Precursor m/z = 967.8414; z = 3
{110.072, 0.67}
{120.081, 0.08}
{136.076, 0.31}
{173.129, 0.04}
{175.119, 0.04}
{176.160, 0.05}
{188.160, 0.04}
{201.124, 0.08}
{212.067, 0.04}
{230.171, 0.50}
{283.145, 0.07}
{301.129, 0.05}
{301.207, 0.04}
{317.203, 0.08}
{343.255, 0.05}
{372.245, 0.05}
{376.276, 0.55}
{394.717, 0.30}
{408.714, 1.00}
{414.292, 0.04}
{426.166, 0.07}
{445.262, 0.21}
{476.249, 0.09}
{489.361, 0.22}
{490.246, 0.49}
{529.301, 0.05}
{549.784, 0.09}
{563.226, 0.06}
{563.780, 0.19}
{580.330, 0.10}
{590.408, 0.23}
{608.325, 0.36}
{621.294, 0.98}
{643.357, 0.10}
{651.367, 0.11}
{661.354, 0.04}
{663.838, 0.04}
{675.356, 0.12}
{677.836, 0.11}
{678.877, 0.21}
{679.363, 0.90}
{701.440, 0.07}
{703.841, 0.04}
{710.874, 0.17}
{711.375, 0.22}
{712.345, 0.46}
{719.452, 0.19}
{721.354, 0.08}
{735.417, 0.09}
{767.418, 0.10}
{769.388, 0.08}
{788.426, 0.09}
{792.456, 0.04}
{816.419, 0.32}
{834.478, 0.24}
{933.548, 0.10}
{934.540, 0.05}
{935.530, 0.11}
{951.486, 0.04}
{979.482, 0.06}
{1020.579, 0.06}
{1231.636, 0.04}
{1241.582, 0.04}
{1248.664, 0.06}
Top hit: (+229.16)-SQYAHYFDLSLVNNSVDETLK(+229.16) [almost certain]
Formula: C125[13C]8H203N29[15N]2O41
Monoisotopic mass: 2900.4962 Da
Error: +2.1 ppm
Explained intensity: 81%
Taxon: Mus musculus
Neutral mass: 2900.502 Da
Ion assignments: 376.276 y1; 489.361 y2; 590.408 y3; 719.452 y4; 834.478 y5; 933.548 y6; 1020.579 y7; 1248.664 y9; 317.203 b1; 445.262 b2; 608.325 b3; 679.363 b4; 816.419 b5; 408.714 b5 2+; 979.482 b6; 490.246 b6 2+; 563.780 b7 2+; 1241.582 b8; 621.294 b8 2+; 677.836 b9 2+; 721.354 b10 2+; 701.440 y4-H2O; 1231.636 y9-NH3; 661.354 b4-H2O; 712.345 b10-H2O 2+; 769.388 b11-NH3 2+; 580.330 a3; 651.367 a4; 788.426 a5; 951.486 a6; 173.129 int LS-CO; 201.124 int LS; 301.129 int HY; 426.166 int YFD; 563.226 int HYFD; 110.072 imm H; 120.081 imm F; 136.076 imm Y; 230.171 cleaved tag

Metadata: Sample origin: Mus musculus. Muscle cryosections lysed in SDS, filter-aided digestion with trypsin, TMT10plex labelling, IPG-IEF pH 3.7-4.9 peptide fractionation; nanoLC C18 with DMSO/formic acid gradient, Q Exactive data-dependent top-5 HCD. Conditions of this sample: strain: C57BL/6 background; material: tibialis anterior muscle; health: mixed: healthy and Duchenne muscular dystrophy models; time: 16 weeks of age; multiplexed genotypes: wild type, mdx, mdx52 (3 mice each); fraction: IEF fraction 51. Digestion was done with trypsin. The instrument in this experiment was Q Exactive; ions were fragmented by HCD.